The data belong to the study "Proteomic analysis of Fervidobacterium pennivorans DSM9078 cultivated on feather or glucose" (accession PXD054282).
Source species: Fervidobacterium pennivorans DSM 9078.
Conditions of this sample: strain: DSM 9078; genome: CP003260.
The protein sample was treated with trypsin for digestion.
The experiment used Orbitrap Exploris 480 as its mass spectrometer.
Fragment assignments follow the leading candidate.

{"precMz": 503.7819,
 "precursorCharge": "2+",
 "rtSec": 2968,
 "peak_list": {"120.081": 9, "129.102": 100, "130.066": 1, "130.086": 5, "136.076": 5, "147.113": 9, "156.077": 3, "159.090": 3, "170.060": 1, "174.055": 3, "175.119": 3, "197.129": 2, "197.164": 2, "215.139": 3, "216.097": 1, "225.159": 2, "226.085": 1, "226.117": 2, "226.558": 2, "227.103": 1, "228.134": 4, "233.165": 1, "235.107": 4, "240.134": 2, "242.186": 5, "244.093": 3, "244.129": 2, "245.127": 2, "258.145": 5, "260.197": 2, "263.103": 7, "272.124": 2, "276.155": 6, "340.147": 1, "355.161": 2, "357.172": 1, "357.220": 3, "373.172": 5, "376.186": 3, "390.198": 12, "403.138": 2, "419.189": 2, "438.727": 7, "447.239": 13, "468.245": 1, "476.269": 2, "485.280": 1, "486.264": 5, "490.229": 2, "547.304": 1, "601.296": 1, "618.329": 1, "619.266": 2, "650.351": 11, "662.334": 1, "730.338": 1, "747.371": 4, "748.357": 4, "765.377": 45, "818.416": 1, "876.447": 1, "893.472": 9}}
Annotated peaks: 120.08 is immonium F; 129.10 is y1-18; 130.09 is y1-17; 147.11 is y1; 216.10 is internal-NE-28; 225.16 is b2-17; 228.13 is internal-LN; 235.11 is internal-DF-28; 242.19 is b2; 244.09 is internal-NE; 244.13 is b4-17^2; 258.15 is y2-18; 263.10 is internal-DF; 276.16 is y2; 373.17 is y3-17; 376.19 is internal-DFL; 390.20 is y3; 438.73 is y7-17^2; 447.24 is y7^2; 490.23 is internal-DFLN; 650.35 is y5; 747.37 is y6-18; 748.36 is y6-17; 765.38 is y6; 876.45 is y7-17; 893.47 is y7
Putative peptide: LKDFLNEK
Assignment confidence: 0.99
Modifications: none | Theoretical neutral mass: 1005.5495 Da | Error: -0.2 ppm | Backbone bonds with an ion: 6 of 7 | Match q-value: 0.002 | Organism: Fervidobacterium pennivorans | Termini: one end was not made by the enzyme